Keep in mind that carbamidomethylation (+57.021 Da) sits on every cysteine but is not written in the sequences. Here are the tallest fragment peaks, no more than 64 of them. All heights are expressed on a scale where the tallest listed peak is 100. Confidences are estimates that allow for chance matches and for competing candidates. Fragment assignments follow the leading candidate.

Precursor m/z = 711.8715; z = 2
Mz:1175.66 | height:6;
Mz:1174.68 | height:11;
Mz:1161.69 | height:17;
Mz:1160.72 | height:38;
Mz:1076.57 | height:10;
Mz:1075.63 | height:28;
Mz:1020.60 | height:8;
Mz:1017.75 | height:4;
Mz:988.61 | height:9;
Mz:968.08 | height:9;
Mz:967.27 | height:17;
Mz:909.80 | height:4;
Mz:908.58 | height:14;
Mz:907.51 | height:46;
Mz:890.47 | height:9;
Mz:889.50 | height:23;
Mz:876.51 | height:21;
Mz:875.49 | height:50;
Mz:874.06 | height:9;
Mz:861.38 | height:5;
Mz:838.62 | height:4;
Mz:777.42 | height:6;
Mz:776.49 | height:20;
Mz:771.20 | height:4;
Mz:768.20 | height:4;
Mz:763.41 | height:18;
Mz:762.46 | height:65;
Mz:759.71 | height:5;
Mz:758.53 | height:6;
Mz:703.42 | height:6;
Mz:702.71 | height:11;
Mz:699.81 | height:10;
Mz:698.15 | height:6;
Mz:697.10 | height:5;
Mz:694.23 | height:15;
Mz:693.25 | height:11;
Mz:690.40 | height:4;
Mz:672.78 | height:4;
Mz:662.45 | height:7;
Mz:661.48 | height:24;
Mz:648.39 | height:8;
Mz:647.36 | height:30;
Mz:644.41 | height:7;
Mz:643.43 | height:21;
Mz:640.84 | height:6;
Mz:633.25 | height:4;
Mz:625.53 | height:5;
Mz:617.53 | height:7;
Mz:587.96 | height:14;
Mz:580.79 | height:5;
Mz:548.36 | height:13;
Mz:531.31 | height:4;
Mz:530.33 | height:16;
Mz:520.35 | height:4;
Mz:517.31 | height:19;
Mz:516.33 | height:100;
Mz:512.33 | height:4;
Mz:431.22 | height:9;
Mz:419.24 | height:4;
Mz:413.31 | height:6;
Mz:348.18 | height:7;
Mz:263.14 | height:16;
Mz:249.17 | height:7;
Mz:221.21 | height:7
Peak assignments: 263.14: y2, 419.24: y3, 516.33: y4, 647.36: y5, 762.46: y6, 875.49: y7, 988.61: y8, 1075.63: y9, 1174.68: y10, 587.96: y10(2+), 249.17: b2, 348.18: b3, 548.36: b5, 661.48: b6, 776.49: b7, 907.51: b8, 1160.72: b10, 530.33: b5-H2O, 643.43: b6-H2O, 758.53: b7-H2O, 889.50: b8-H2O, 221.21: a2, 520.35: a5, 517.31: y4 iso1, 644.41: b6-H2O iso1, 648.39: y5 iso1, 662.45: b6 iso1, 763.41: y6 iso1, 777.42: b7 iso1, 876.51: y7 iso1, 890.47: b8-H2O iso1, 908.58: b8 iso1, 1076.57: y9 iso1, 1161.69: b10 iso1, 1175.66: y10 iso1
Candidates, best first: {"TFVSLLDMPRPF": "99%"}
PTMs: none | Calculated mass: 1421.7377 Da | Explained intensity: 79% | Neutral mass: 1421.728 Da

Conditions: The sample material stems from Chlamydomonas reinhardtii. Experimental condition: run type: fraction series; strain: UTEX 2337 (cell wall-less); material: whole cells; extract: nuclear extract (CelLytic PN kit); method: size exclusion fractionation (BioSep-SEC-s4000), Orbitrap Fusion; fraction: 34. Peptides were generated by digestion with trypsin. MS2 resolution: low (0.5 m/z tolerance).